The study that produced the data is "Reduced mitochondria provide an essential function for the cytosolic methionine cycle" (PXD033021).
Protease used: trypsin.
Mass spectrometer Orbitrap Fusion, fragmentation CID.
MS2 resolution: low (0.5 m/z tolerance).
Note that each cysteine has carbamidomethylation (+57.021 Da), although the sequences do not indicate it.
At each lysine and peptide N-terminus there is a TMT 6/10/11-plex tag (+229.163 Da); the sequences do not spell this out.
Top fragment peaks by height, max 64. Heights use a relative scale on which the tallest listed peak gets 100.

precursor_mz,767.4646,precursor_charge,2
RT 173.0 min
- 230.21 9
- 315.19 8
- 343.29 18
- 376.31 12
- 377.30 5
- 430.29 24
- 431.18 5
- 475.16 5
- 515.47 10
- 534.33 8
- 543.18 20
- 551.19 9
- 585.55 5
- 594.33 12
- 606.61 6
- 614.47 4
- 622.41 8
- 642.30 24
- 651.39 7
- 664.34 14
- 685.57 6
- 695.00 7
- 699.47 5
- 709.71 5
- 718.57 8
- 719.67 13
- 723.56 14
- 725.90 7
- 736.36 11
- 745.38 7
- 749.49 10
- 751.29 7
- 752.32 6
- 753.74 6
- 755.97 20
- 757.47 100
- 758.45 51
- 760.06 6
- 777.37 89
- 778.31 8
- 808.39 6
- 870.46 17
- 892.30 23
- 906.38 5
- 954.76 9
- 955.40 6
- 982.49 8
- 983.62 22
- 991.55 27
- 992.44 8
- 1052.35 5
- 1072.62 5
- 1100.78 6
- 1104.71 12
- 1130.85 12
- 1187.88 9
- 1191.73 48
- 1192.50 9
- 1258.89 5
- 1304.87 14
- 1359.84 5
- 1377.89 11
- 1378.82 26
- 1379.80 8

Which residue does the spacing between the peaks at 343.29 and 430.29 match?
With a residue mass of 87.03, serine (S) matches the gap of 87.00.

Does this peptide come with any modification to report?
The answer is no.

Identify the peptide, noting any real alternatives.
LSLVDLLFGATR (99%)

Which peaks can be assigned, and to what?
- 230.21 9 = ?
- 315.19 8 = a1
- 343.29 18 = b1
- 376.31 12 = ?
- 377.30 5 = ?
- 430.29 24 = b2
- 431.18 5 = b2 isotope
- 475.16 5 = ?
- 515.47 10 = a3
- 534.33 8 = y5-NH3
- 543.18 20 = b3
- 551.19 9 = y5
- 585.55 5 = ?
- 594.33 12 = ?
- 606.61 6 = ?
- 614.47 4 = a4
- 622.41 8 = ?
- 642.30 24 = b4
- 651.39 7 = ?
- 664.34 14 = y6
- 685.57 6 = ?
- 695.00 7 = ?
- 699.47 5 = ?
- 709.71 5 = ?
- 718.57 8 = ?
- 719.67 13 = ?
- 723.56 14 = ?
- 725.90 7 = ?
- 736.36 11 = ?
- 745.38 7 = ?
- 749.49 10 = ?
- 751.29 7 = ?
- 752.32 6 = ?
- 753.74 6 = ?
- 755.97 20 = ?
- 757.47 100 = b5
- 758.45 51 = ?
- 760.06 6 = ?
- 777.37 89 = y7
- 778.31 8 = y7 isotope
- 808.39 6 = ?
- 870.46 17 = b6
- 892.30 23 = y8
- 906.38 5 = ?
- 954.76 9 = ?
- 955.40 6 = ?
- 982.49 8 = ?
- 983.62 22 = b7
- 991.55 27 = y9
- 992.44 8 = y9 isotope
- 1052.35 5 = ?
- 1072.62 5 = ?
- 1100.78 6 = ?
- 1104.71 12 = y10
- 1130.85 12 = b8
- 1187.88 9 = b9
- 1191.73 48 = y11
- 1192.50 9 = ?
- 1258.89 5 = b10
- 1304.87 14 = ?
- 1359.84 5 = b11
- 1377.89 11 = ?
- 1378.82 26 = ?
- 1379.80 8 = ?

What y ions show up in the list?
y5, y6, y7, y8, y9, y10 and y11.

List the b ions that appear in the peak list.
b1, b2, b3, b4, b5, b6, b7, b8, b9, b10 and b11.

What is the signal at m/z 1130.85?
The annotation at m/z 1130.85 is b8, which stands for the first 8 residues (LSLVDLLF), charge 1+.